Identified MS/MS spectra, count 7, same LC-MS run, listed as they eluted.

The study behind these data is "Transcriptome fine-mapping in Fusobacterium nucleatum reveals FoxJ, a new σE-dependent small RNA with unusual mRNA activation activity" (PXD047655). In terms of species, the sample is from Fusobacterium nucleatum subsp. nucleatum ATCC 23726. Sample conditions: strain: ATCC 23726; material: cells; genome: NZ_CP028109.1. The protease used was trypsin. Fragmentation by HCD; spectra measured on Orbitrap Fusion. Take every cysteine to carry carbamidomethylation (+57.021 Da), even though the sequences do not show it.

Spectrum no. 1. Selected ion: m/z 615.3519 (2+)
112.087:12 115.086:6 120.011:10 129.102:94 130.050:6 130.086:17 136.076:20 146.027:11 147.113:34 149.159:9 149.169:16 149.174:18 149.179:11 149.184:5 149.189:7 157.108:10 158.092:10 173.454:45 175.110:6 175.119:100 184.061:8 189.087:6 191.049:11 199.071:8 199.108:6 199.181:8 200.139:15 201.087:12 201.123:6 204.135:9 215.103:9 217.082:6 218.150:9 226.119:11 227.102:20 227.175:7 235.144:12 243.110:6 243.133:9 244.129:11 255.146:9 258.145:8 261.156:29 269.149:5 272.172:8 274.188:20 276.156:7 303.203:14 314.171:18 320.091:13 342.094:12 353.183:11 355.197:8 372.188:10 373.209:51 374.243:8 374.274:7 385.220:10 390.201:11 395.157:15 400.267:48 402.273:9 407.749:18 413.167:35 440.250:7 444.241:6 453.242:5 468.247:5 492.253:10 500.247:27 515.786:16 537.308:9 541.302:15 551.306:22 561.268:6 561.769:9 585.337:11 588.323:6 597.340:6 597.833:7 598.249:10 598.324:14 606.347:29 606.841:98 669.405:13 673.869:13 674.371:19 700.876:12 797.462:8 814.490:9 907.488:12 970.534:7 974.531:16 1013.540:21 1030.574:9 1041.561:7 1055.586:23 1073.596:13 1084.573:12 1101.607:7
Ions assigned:
175.119  y1 +R
814.490  y6
407.749  y6++
1030.574  y8 +SE
515.786  y8++
1101.607  y9 +A
551.306  y9++
200.139  b2 +KA
1055.586  b9
157.108  y1-H2O
158.092  y1-NH3
669.405  y5-NH3
797.462  y6-NH3
1013.540  y8-NH3
1084.573  y9-NH3
606.347  p-H2O++
606.841  p-NH3++
112.087  imm. R-NH3
Possible identities:
  KASEQEIIRR (prob. 90%)

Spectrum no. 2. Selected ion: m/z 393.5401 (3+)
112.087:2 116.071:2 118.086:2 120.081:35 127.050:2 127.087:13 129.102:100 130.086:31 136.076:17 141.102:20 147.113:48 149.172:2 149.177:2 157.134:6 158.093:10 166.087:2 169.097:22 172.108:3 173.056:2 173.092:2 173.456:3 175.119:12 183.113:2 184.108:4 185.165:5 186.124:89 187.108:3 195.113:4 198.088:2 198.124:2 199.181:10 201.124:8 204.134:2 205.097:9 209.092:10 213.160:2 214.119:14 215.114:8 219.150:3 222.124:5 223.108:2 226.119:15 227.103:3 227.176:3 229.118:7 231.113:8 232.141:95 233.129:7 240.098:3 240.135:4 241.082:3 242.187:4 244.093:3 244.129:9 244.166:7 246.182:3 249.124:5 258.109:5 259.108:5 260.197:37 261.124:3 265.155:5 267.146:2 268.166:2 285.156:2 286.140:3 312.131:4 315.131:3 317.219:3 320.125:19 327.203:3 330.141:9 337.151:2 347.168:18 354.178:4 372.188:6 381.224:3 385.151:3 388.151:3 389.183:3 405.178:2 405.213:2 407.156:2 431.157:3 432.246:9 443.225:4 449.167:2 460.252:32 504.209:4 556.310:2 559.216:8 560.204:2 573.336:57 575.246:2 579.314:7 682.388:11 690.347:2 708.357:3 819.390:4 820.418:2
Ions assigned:
147.113  y1 +K
260.197  y2 +I
432.246  y4 +GD
579.314  y5 +F
708.357  y6 +E
129.102  y1-H2O
130.086  y1-NH3
242.187  y2-H2O
690.347  y6-H2O
819.390  y7-NH3
187.108  a2
120.081  imm. F
Possible identities:
  VDKQEFGDIK (prob. 99%)
Looks chimeric with: NVILDGR (2+, m/z 393.73): y1 175.119, b2 214.119, y2 232.141, b3 327.203, y3 347.168, y4 460.252, y5 573.336

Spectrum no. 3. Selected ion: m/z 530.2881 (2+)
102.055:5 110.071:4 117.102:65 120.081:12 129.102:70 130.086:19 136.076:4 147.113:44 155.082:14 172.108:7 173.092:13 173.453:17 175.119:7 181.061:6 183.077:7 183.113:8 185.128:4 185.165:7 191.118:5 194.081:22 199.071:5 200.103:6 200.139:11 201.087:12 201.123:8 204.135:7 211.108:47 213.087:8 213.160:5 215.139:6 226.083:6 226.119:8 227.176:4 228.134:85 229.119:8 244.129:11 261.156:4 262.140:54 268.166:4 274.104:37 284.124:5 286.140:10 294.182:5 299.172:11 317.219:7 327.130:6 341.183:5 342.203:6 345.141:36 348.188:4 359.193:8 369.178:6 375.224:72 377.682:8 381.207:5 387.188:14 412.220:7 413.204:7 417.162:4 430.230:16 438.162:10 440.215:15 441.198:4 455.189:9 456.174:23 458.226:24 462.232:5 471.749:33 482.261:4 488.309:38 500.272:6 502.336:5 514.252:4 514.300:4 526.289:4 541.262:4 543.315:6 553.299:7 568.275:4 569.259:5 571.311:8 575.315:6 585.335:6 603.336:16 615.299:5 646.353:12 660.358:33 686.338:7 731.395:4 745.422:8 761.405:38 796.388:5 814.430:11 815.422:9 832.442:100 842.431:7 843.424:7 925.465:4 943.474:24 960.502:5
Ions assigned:
147.113  y1 +K
262.140  y2 +D
375.224  y3 +L
488.309  y4 +I
603.336  y5 +D
660.358  y6 +G
761.405  y7 +T
381.207  y7++
832.442  y8 +A
960.502  y9 +Q
228.134  b2 +VQ
299.172  b3 +A
129.102  y1-H2O
130.086  y1-NH3
244.129  y2-H2O
814.430  y8-H2O
815.422  y8-NH3
943.474  y9-NH3
471.749  y9-H2O++
211.108  b2-NH3
440.215  b5-NH3
200.139  a2
155.082  internal-AT-H2O
172.108  internal-QA-CO
173.092  internal-AT
200.103  internal-QA
201.123  internal-DI-CO
227.176  internal-IL
229.119  internal-DI
274.104  internal-TGD
286.140  internal-GDI
342.203  internal-DIL
345.141  internal-ATGD
387.188  internal-TGDI
Possible identities:
  VQATGDILDK (prob. 99%)
Looks chimeric with: EAIVALNSNK (2+, m/z 529.80): b2 201.087, y2 261.156, y3 348.188, y4 462.232, y5 575.315, y6 646.353, y7 745.422

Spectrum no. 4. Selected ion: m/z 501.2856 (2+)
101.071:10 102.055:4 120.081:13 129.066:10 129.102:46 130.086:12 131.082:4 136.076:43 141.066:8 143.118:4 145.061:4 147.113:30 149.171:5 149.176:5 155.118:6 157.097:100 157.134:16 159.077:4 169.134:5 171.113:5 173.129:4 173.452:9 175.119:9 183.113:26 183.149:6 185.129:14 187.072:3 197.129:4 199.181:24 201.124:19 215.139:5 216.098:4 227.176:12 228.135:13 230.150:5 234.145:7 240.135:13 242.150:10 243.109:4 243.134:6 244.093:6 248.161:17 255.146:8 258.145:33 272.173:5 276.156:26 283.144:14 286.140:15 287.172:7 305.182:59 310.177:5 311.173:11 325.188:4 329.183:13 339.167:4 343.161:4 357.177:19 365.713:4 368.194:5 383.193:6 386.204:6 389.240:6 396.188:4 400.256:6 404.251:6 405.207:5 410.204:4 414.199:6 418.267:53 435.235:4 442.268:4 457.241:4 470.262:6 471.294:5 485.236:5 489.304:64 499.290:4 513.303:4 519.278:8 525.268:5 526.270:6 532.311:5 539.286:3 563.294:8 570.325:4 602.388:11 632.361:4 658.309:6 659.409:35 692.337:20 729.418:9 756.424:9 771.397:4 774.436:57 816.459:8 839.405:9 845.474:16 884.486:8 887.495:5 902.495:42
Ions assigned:
147.113  y1 +K
248.161  y2 +T
305.182  y3 +G
418.267  y4 +L
489.304  y5 +A
602.388  y6 +I
659.409  y7 +G
774.436  y8 +D
845.474  y9 +A
902.495  y10 +G
157.097  b2 +VG
228.135  b3 +A
343.161  b4 +D
130.086  y1-NH3
230.150  y2-H2O
287.172  y3-H2O
400.256  y4-H2O
471.294  y5-H2O
756.424  y8-H2O
884.486  y10-H2O
129.102  a2
101.071  internal-GA-CO
129.066  internal-GA
131.082  internal-GT-CO
141.066  internal-GT-H2O
143.118  internal-GI-CO
157.134  internal-IA-CO
159.077  internal-GT
171.113  internal-GI
185.129  internal-IA
187.072  internal-AD
242.150  internal-GIA
244.093  internal-GAD
286.140  internal-DGI
357.177  internal-ADGI
Possible identities:
  VGADGIALGTK (prob. 99%)

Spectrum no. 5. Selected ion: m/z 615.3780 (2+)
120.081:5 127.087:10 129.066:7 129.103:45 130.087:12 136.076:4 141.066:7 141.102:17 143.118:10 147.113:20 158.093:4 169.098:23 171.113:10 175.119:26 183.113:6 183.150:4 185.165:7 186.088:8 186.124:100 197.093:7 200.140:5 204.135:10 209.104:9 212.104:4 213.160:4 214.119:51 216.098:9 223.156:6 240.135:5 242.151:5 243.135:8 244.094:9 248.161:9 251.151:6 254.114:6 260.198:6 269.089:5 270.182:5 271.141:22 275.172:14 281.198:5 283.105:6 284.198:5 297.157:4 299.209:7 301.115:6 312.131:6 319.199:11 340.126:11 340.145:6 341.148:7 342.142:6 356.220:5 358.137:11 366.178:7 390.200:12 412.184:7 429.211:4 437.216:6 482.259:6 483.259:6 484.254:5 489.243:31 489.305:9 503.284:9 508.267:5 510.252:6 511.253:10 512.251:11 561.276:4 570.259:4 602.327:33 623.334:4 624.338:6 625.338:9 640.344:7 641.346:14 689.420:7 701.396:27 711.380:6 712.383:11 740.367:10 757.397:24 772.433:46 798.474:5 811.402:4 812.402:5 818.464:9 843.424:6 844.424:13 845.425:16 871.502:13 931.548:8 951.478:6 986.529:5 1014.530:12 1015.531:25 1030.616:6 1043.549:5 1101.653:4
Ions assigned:
147.113  y1 +K
248.161  y2 +T
319.199  y3 +A
489.305  y5 +GI
689.420  y7 +SI
818.464  y8 +E
931.548  y9 +I
1030.616  y10 +V
1101.653  y11 +A
200.140  b2 +KA
299.209  b3 +V
798.474  b8
129.103  y1-H2O
130.087  y1-NH3
183.113  b2-NH3
281.198  b3-H2O
Possible identities:
  KAVIESIGIATK (prob. 90%)
Looks chimeric with: GGAGDVAVLGAADR (2+, m/z 614.82): y1 175.119, b3 186.088, b5 358.137, y5 489.243, y6 602.327, y7 701.396, y8 772.433, y9 871.502, y10 986.529, y11 1043.549

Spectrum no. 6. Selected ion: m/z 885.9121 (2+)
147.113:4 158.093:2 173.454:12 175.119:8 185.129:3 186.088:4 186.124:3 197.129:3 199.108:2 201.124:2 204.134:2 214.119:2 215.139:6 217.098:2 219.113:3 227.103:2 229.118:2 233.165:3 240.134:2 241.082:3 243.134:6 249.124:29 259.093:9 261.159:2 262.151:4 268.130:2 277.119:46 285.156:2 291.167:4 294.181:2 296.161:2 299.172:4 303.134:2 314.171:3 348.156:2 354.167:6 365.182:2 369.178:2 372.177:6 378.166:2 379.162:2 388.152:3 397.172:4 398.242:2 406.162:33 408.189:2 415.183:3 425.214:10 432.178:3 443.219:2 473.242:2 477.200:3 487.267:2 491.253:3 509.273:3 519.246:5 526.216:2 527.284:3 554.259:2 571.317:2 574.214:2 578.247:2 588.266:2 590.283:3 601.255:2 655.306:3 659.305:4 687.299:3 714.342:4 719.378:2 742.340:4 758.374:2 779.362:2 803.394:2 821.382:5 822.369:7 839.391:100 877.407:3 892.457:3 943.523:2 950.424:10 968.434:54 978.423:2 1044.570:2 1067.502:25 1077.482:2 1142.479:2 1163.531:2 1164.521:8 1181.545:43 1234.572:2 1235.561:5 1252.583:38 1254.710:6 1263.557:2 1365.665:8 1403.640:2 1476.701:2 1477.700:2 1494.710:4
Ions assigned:
175.119  y1 +R
262.151  y2 +S
425.214  y3 +Y
554.259  y4 +E
655.306  y5 +T
742.340  y6 +S
839.391  y7 +P
968.434  y8 +E
1067.502  y9 +V
1181.545  y10 +N
1252.583  y11 +A
1365.665  y12 +L
1494.710  y13 +E
277.119  b2 +FE
406.162  b3 +E
519.246  b4 +L
590.283  b5 +A
803.394  b7 +NV
158.093  y1-NH3
408.189  y3-NH3
821.382  y7-H2O
822.369  y7-NH3
950.424  y8-H2O
1163.531  y10-H2O
1164.521  y10-NH3
1234.572  y11-H2O
1235.561  y11-NH3
1476.701  y13-H2O
388.152  b3-H2O
687.299  b6-NH3
249.124  a2
378.166  a3
491.253  a4
877.407  p-NH3++
185.129  internal-LA
186.088  internal-AN
186.124  internal-NV-CO
199.108  internal-EP-CO
201.124  internal-VE-CO
214.119  internal-NV
215.139  internal-EL-CO
227.103  internal-EP
229.118  internal-VE
241.082  internal-EE-H2O
243.134  internal-EL
259.093  internal-EE
285.156  internal-ANV
296.161  internal-ELA-H2O
299.172  internal-LAN
314.171  internal-ELA
354.167  internal-EEL-H2O
372.177  internal-EEL
398.242  internal-LANV
415.183  internal-EPST
578.247  internal-PSTEY
1477.700  y13-H2O isotope
Possible identities:
  FEELANVEPSTEYSR (prob. 99%)

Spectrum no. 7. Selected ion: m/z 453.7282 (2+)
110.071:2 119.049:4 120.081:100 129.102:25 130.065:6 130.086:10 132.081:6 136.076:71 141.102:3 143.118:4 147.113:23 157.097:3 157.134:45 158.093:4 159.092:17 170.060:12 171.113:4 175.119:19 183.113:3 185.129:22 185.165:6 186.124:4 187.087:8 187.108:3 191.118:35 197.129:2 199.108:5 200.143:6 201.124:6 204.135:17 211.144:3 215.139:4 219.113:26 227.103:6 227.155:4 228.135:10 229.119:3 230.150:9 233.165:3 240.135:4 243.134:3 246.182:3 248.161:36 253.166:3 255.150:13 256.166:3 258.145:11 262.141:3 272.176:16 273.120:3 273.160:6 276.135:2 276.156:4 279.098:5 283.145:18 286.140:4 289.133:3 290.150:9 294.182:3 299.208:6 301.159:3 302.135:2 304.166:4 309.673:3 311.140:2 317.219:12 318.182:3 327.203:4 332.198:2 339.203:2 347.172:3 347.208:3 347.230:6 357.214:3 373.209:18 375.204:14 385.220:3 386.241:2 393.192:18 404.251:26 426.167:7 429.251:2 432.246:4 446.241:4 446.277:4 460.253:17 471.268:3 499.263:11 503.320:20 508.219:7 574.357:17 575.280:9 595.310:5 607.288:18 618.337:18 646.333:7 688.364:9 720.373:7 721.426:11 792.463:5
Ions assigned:
175.119  y1 +R
393.192  y3 +SM
508.219  y4 +D
607.288  y5 +V
720.373  y6 +I
158.093  y1-NH3
289.133  y2-NH3
272.176  a2
159.092  imm. W
Possible identities:
  WIVDSMR (prob. 90%)
Looks chimeric with: LAFAVGVTK (2+, m/z 453.28): y1 147.113, b2 185.129, y2 248.161, b3 332.198, y3 347.230, y4 404.251, y5 503.320, y6 574.357, y7 721.426, y8 792.463